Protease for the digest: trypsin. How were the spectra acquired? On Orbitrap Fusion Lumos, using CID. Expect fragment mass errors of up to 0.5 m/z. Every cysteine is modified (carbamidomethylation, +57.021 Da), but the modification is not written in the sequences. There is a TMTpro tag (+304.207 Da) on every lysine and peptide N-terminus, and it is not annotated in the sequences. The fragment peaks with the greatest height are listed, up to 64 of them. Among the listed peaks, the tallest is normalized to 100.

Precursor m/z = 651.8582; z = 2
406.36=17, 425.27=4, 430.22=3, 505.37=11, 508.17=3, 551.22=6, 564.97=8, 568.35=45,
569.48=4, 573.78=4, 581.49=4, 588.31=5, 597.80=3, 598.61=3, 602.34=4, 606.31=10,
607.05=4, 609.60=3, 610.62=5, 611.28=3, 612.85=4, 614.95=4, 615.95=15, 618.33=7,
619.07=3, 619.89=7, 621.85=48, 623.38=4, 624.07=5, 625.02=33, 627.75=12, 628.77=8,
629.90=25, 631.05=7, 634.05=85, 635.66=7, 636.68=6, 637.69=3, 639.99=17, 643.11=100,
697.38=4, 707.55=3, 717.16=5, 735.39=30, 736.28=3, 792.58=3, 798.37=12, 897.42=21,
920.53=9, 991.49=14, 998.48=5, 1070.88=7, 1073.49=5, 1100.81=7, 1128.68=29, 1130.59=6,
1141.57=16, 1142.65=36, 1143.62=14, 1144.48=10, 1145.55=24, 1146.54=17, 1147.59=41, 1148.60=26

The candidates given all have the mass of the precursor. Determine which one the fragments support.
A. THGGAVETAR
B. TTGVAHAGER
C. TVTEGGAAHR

TVTEGGAAHR, choice C. Per candidate, the matched b and y ions number 4 for A, 6 for B and 13 for C.

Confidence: firm, 99%
Identified fragments: 568.35 y6, 697.38 y7, 798.37 y8, 897.42 y9, 406.36 b1, 505.37 b2, 606.31 b3, 735.39 b4, 792.58 b5, 920.53 b7, 991.49 b8, 1128.68 b9, 551.22 y6-17, 588.31 b3-18, 707.55 a4, 643.11 precursor-18^2, 569.48 y6 13C, 736.28 b4 13C